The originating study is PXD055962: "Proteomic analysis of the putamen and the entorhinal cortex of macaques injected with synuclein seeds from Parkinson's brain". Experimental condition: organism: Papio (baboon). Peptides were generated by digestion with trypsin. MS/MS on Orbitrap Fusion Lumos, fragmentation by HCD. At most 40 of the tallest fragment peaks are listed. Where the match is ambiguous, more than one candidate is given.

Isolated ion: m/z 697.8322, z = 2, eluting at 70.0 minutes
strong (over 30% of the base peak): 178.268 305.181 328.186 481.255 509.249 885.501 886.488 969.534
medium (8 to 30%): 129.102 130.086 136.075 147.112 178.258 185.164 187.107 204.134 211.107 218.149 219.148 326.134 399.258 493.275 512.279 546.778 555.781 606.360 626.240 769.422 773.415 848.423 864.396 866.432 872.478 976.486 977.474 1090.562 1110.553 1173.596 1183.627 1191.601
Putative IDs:
1. LN[-17.0265]DGNEYLFQAK: 35%
Precursor neutral mass: 1393.650 Da
Assigned peaks:
y1-H2O	129.102
y1-NH3	130.086
Imm-Y	136.075
y1	147.112
b2	211.107
y2	218.149
b3	326.134
y4	493.275
y5	606.360
b6	626.240
y6	769.422